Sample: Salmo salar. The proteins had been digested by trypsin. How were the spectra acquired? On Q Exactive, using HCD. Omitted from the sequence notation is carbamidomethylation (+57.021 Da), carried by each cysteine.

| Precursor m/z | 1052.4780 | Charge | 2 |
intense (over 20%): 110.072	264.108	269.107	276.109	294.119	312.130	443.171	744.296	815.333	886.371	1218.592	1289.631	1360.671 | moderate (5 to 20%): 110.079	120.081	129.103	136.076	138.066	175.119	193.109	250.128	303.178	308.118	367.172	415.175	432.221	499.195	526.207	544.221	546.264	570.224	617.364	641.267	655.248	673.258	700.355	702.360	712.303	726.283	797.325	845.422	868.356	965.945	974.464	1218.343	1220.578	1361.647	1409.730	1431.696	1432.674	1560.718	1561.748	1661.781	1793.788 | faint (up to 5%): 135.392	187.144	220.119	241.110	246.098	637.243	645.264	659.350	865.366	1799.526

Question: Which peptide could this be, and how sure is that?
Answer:
1. SSHMTEAAAPFEWLNEQR: 99%

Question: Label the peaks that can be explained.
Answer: immonium H (110.072), immonium F (120.081), y1 (175.119), internal HM-CO (241.110), internal HM (269.107), b3-H2O (294.119), y2 (303.178), b3 (312.130), a4 (415.175), y3 (432.221), b4 (443.171), internal HMTE (499.195), b5-H2O (526.207), b5 (544.221), y4 (546.264), a6 (645.264), b6-H2O (655.248), y5 (659.350), b6 (673.258), b7-H2O (726.283), b7 (744.296), b8-H2O (797.325), b8 (815.333), y6 (845.422), b9-H2O (868.356), b9 (886.371), y7 (974.464), y9 (1218.592), y10 (1289.631), y11 (1360.671), y12 (1431.696), y13 (1560.718), y14 (1661.781)

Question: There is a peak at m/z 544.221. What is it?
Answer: The ion at m/z 544.221 is b5, corresponding to the first 5 residues (SSHMT), charge 1+.

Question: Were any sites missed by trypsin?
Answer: Missed sites: 0.